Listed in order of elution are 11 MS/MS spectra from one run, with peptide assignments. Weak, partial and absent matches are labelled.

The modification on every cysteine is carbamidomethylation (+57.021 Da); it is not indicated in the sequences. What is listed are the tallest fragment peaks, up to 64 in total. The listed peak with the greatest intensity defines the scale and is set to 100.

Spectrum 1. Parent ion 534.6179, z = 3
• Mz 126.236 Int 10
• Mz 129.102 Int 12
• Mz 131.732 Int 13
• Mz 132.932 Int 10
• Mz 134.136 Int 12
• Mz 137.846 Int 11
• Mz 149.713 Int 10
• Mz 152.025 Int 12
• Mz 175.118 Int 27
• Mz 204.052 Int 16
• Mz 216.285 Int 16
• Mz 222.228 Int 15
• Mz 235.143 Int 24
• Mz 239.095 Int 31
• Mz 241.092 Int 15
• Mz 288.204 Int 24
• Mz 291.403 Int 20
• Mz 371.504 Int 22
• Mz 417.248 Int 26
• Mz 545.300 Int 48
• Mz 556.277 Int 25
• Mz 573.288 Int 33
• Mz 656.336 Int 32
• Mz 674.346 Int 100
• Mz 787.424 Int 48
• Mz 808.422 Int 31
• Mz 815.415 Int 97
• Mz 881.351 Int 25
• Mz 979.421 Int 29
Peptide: KTDLDLEIEQELR, probability 99%
Share of listed intensity explained: 55%
Bond coverage: 7 of 12
Order taken from the database: K1-D5, L6-E7
Peak annotations: {"y1": 175.118, "y2": 288.204, "y3": 417.248, "y4": 545.300, "b5": 573.288, "y5-H2O": 656.336, "y5": 674.346, "y6": 787.424, "b7": 815.415}

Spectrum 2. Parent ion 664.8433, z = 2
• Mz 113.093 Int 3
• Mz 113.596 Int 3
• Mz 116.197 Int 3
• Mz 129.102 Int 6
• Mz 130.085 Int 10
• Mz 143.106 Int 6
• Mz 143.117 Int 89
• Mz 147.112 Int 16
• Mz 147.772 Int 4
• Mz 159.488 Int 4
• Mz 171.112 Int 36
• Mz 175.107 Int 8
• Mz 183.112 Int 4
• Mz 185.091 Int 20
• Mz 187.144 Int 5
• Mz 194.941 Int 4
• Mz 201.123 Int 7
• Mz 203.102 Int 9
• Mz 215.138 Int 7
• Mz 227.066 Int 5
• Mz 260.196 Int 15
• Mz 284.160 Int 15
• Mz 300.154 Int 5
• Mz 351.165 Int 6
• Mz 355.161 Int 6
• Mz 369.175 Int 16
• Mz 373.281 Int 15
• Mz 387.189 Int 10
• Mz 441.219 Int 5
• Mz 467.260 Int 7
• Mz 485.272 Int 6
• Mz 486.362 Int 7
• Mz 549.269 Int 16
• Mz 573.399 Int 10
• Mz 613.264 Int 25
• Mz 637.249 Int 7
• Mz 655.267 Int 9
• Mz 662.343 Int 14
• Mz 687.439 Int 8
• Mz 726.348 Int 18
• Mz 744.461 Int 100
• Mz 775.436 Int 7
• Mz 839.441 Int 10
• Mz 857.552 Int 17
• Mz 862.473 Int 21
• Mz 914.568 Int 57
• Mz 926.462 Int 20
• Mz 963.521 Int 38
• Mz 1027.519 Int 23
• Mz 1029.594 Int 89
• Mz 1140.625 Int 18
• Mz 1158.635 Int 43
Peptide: TTVTSLIGDM[+15.9949]FK, probability 99%
Share of listed intensity explained: 24%
Bond coverage: 8 of 11
Order taken from the database: G8-D9, M10-F11
Peak annotations: {"y1-H2O": 129.102, "y1-NH3": 130.085, "y1": 147.112, "a2": 175.107, "b2-H2O": 185.091, "b2": 203.102, "b3-H2O": 284.160, "y6-NH3++": 355.161, "y3": 441.219, "y5-CH4SO": 549.269, "y5": 613.264, "y6": 726.348, "y7-CH4SO": 775.436, "y7": 839.441, "y8": 926.462, "y9": 1027.519}

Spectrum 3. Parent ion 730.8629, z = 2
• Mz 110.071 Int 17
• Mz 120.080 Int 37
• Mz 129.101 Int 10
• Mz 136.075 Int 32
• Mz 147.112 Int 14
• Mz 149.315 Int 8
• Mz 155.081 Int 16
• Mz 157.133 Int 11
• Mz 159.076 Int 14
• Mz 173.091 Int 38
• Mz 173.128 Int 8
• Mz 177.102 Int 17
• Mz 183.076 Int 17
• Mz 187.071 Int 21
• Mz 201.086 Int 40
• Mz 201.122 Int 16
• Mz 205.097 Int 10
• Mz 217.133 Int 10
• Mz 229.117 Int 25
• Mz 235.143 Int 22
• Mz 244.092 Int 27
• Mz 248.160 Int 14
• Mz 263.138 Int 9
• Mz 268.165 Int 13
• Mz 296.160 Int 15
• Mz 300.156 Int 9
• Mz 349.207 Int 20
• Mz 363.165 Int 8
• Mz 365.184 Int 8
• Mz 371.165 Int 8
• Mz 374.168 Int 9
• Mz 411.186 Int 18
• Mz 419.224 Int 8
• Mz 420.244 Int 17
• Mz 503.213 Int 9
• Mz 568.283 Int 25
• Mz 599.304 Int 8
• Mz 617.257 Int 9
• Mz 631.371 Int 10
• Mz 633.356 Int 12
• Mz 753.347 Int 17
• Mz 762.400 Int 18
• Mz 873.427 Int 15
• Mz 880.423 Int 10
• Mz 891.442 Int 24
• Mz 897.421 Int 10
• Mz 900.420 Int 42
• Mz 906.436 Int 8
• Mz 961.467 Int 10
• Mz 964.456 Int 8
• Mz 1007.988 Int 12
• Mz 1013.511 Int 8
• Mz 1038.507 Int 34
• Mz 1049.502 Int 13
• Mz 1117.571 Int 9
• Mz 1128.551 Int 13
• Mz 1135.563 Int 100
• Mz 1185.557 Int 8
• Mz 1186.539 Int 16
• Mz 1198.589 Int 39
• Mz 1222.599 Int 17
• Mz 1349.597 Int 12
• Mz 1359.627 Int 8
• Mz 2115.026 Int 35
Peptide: YVANLFFENSTR, probability 90%
Share of listed intensity explained: 19%
Bond coverage: 5 of 11
Order taken from the database: Y1-V2, A3-N4, F7-S10, T11-R12
Peak annotations: {"Imm-F": 120.080, "Imm-Y": 136.075, "a2": 235.143, "b2": 263.138, "y6": 753.347, "y7": 900.420, "y8": 1013.511, "b10": 1185.557, "y10": 1198.589}

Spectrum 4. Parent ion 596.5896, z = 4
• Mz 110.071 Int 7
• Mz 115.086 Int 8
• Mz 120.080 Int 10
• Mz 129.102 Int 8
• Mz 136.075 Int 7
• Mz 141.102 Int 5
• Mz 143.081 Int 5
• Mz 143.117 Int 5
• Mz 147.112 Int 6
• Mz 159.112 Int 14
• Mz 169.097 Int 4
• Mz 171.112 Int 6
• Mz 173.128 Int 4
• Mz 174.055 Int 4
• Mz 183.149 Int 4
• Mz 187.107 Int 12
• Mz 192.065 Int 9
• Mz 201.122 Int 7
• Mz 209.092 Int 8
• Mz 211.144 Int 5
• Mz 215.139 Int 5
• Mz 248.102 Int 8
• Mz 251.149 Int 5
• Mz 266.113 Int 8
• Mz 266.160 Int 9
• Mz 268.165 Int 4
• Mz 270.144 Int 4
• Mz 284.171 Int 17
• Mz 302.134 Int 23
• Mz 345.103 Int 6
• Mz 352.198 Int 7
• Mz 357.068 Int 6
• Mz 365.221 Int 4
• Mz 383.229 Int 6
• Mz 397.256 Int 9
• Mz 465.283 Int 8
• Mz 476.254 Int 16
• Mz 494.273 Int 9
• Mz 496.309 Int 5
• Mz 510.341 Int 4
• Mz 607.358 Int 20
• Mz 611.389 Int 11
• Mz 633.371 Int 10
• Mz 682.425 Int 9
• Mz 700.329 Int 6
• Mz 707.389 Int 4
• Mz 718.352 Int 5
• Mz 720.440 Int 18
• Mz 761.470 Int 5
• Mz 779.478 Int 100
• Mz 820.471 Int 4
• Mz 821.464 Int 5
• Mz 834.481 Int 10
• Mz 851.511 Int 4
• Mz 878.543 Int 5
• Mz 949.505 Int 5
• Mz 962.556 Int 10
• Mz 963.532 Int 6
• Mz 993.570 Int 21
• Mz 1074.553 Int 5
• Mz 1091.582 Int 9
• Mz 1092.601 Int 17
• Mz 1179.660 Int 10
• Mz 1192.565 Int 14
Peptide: AAITHLLNQEISVDVPATLLHK, probability 99%
Share of listed intensity explained: 70%
Bond coverage: 16 of 21
Order taken from the database: I3-H5, Q9-E10, S12-V13
Peak annotations: {"Imm-H": 110.071, "a2": 115.086, "y1-H2O": 129.102, "internal-PA-CO": 141.102, "b2": 143.081, "y1": 147.112, "internal-SV-CO": 159.112, "internal-PA": 169.097, "internal-IS-CO": 173.128, "internal-SV": 187.107, "internal-IS": 201.122, "internal-IT": 215.139, "internal-HL": 251.149, "y2-H2O": 266.160, "internal-VPA": 268.165, "internal-PAT": 270.144, "y2": 284.171, "internal-SVD": 302.134, "internal-ITH": 352.198, "internal-PATL": 383.229, "y3": 397.256, "internal-ITHL": 465.283, "b5": 494.273, "internal-PATLL": 496.309, "y4": 510.341, "b6": 607.358, "y5": 611.389, "internal-PATLLH": 633.371, "y6": 682.425, "b7": 720.440, "y7-H2O": 761.470, "y7": 779.478, "b8": 834.481, "y8": 878.543, "y9": 993.570, "b10-NH3": 1074.553, "b10": 1091.582, "y11": 1179.660}

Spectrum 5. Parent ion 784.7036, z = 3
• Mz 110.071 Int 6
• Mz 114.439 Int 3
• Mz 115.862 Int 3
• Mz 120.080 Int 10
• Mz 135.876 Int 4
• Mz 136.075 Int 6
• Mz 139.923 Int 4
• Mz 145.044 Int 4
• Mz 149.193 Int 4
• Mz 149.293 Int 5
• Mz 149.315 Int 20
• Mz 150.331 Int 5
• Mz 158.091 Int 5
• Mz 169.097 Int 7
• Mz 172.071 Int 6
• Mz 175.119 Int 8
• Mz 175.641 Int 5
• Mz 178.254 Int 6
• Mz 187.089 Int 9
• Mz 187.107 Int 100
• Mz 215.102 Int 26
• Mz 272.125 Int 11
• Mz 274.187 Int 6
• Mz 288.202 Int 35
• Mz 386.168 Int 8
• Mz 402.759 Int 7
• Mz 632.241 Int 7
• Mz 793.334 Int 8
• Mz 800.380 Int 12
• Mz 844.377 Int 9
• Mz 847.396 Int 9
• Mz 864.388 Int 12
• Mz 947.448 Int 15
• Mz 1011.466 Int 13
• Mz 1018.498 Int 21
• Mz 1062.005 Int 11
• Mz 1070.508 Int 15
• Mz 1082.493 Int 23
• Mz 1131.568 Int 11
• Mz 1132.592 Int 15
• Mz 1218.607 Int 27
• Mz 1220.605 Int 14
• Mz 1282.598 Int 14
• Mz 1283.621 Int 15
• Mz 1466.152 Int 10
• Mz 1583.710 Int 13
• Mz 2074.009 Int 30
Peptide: DVGNIDGVYHSIAFANM[+15.9949]EDLR, probability 90%
Share of listed intensity explained: 61%
Bond coverage: 9 of 20
Order taken from the database: D1-V2, I5-H10, S11-I12, A15-D19
Peak annotations: {"Imm-H": 110.071, "Imm-F": 120.080, "Imm-Y": 136.075, "y1-NH3": 158.091, "internal-GN": 172.071, "y1": 175.119, "a2": 187.107, "b2": 215.102, "b3": 272.125, "y2": 288.202, "b4": 386.168, "y7": 864.388, "y8": 1011.466, "y9-CH4SO": 1018.498, "b10": 1070.508, "y9": 1082.493, "y11-CH4SO": 1218.607, "y11": 1282.598, "y19-CH4SO": 2074.009}

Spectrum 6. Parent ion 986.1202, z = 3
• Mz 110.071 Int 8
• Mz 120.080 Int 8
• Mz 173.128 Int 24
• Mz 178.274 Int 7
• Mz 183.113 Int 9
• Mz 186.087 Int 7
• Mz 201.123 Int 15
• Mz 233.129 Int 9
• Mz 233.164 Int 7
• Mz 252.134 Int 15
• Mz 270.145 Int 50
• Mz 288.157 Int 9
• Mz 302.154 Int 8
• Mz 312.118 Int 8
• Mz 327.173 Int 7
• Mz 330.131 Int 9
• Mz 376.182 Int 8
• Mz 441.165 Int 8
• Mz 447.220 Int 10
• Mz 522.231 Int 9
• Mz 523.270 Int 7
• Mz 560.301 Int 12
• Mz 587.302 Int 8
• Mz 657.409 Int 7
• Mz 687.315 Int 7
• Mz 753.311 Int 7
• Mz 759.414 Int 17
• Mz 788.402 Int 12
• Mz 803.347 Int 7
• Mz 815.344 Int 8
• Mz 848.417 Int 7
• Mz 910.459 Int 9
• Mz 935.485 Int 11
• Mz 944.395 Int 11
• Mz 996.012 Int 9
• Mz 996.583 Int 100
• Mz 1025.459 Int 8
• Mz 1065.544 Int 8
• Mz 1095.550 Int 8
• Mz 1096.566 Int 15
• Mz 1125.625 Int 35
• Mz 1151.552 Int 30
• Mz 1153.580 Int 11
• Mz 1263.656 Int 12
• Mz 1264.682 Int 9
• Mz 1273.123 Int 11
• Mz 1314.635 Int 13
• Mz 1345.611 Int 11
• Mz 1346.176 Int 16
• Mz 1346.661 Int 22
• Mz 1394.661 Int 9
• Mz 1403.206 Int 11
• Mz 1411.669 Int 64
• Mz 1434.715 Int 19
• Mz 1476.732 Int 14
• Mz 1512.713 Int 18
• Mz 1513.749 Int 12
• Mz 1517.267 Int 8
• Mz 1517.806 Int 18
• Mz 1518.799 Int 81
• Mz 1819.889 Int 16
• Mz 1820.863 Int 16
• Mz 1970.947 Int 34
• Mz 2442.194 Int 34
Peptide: EEAEEAGVEVGNMVTPYSEFEVLANDK, probability 90%
Share of listed intensity explained: 25%
Bond coverage: 12 of 26
Order taken from the database: E1-A3, E4-V8, V10-V14, S18-E19, E21-V22, N25-K27
Peak annotations: {"Imm-F": 120.080, "b3-H2O": 312.118, "b3": 330.131, "y3": 376.182, "b4-H2O": 441.165, "y4": 447.220, "y5": 560.301, "internal-PYSEFE": 753.311, "y7": 788.402, "b8": 815.344, "y8": 935.485, "b9": 944.395, "b10-H2O": 1025.459, "y10": 1151.552, "y11": 1314.635, "y12-NH3": 1394.661, "y12": 1411.669, "y13": 1512.713}

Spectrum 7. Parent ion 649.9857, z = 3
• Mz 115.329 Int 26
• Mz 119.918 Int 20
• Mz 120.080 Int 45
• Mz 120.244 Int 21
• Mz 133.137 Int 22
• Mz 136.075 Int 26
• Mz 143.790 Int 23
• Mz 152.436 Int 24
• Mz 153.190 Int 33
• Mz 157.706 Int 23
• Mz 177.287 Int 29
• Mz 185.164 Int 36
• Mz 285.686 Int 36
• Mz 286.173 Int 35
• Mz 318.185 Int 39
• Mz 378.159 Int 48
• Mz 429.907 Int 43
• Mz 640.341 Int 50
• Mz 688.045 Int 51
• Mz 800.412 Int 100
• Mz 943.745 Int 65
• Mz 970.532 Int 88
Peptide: GPVM[+15.9949]DFSDLGLVDYYLK, probability 60%
Peak annotations: {"Imm-F": 120.080, "Imm-Y": 136.075, "y6": 800.412, "y8": 970.532}

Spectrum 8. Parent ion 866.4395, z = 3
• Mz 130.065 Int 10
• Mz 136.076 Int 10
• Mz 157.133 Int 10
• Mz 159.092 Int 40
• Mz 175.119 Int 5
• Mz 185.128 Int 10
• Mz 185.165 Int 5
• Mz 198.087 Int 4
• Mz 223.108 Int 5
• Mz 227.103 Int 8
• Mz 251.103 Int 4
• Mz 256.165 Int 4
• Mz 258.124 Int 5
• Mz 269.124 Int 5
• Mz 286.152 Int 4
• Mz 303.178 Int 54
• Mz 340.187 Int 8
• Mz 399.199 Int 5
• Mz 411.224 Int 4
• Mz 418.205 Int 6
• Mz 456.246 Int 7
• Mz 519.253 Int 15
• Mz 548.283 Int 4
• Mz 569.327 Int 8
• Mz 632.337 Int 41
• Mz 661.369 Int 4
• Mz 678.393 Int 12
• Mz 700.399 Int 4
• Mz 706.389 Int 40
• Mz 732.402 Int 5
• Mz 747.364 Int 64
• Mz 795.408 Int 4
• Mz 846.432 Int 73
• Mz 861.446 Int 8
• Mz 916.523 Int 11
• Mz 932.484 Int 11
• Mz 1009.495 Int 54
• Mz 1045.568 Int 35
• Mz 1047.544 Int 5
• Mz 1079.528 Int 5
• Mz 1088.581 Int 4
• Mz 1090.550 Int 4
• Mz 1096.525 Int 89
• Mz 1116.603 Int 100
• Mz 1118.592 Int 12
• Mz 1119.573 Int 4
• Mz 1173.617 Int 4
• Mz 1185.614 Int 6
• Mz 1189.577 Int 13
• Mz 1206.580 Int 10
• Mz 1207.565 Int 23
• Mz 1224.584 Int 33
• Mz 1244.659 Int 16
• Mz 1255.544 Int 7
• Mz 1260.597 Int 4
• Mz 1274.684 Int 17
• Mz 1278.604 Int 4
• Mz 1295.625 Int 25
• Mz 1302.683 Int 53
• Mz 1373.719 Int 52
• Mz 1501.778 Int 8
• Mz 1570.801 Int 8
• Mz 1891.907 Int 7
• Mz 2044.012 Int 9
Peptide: ALAEALHPIEAWAQSYVDLTDQR, probability 99%
Share of listed intensity explained: 85%
Bond coverage: 19 of 22
Order taken from the database: A1-L2, E4-A5, P8-I9
Peak annotations: {"Imm-Y": 136.076, "a2": 157.133, "Imm-W": 159.092, "y1": 175.119, "b2": 185.128, "internal-SY-CO": 223.108, "internal-SY": 251.103, "b3": 256.165, "internal-AW": 258.124, "y2-NH3": 286.152, "y2": 303.178, "internal-PIE": 340.187, "internal-PIEA": 411.224, "y3": 418.205, "b5": 456.246, "y4": 519.253, "b6": 569.327, "y5": 632.337, "a7": 678.393, "b7": 706.389, "y6": 747.364, "y7": 846.432, "b9": 916.523, "y8": 1009.495, "b10": 1045.568, "b20++": 1090.550, "y9": 1096.525, "b11": 1116.603, "y10-H2O": 1206.580, "y10-NH3": 1207.565, "y10": 1224.584, "a12": 1274.684, "y11-NH3": 1278.604, "y11": 1295.625, "b12": 1302.683, "b13": 1373.719, "b14": 1501.778, "b15-H2O": 1570.801, "y16": 1891.907}

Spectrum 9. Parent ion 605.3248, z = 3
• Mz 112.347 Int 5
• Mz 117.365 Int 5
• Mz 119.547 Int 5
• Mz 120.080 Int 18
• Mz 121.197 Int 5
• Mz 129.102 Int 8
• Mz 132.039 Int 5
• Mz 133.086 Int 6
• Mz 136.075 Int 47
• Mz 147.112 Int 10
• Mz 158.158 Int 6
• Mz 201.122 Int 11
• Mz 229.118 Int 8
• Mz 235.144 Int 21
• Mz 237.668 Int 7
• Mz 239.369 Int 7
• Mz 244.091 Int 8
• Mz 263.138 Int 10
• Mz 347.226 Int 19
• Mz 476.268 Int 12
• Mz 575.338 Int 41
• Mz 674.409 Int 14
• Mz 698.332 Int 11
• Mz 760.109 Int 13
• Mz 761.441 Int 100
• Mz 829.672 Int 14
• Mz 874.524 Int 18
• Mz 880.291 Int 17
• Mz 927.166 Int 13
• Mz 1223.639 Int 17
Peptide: YVSLQDAYLSVVESLK, probability 99%
Share of listed intensity explained: 71%
Bond coverage: 9 of 15
Order taken from the database: Y1-V2, S3-Q5, D6-Y8, S14-L15
Peak annotations: {"y1-H2O": 129.102, "Imm-Y": 136.075, "y1": 147.112, "internal-SL": 201.122, "internal-VE": 229.118, "a2": 235.144, "internal-QD": 244.091, "b2": 263.138, "y3": 347.226, "y4": 476.268, "y5": 575.338, "y6": 674.409, "y7": 761.441, "y8": 874.524, "y11": 1223.639}

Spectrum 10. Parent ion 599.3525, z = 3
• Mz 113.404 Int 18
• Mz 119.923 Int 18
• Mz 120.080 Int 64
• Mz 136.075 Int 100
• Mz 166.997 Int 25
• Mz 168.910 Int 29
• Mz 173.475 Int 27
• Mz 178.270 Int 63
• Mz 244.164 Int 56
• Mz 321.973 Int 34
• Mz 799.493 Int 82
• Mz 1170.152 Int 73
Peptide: LATEIINLESILELPK, probability 60%
Peak annotations: {"y2": 244.164, "y7": 799.493}

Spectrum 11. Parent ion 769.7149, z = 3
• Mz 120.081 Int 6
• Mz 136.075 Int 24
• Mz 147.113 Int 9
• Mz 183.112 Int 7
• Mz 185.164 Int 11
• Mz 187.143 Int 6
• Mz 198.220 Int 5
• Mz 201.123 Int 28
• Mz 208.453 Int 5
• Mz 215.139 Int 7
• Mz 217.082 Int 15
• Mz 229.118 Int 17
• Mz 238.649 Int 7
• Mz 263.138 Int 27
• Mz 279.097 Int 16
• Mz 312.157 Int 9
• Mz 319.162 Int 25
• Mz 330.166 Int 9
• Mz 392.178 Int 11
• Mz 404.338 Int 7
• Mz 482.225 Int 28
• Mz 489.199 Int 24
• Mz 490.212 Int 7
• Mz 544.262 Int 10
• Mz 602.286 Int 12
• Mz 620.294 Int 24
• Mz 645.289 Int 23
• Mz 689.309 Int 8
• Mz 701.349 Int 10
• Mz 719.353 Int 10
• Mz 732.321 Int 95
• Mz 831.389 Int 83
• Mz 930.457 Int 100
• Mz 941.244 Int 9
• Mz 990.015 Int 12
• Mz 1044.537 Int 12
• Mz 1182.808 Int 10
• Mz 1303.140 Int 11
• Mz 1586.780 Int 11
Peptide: EVYDLVSEIDTLVVSYYGDK, probability 99%
Share of listed intensity explained: 80%
Bond coverage: 10 of 19
Order taken from the database: E1-V2, D4-L5, V6-L12, G18-D19
Peak annotations: {"Imm-Y": 136.075, "y1": 147.113, "internal-TL-CO": 187.143, "a2": 201.123, "internal-TL": 215.139, "internal-SE": 217.082, "b2": 229.118, "internal-VY": 263.138, "internal-YD": 279.097, "internal-SEI-H2O": 312.157, "y3": 319.162, "internal-SEI": 330.166, "b3": 392.178, "y4": 482.225, "b4-H2O": 489.199, "b5-H2O": 602.286, "b5": 620.294, "y5": 645.289, "b6-H2O": 701.349, "y6": 732.321, "y7": 831.389, "y8": 930.457}

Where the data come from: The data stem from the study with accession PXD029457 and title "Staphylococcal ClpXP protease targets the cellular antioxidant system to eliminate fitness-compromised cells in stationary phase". The sample was sourced from Staphylococcus aureus. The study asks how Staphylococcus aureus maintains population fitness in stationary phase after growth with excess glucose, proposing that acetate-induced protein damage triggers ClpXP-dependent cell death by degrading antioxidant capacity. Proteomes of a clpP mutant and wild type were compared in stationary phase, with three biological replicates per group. Protease used: trypsin. Acquisition was done on Orbitrap Fusion Lumos.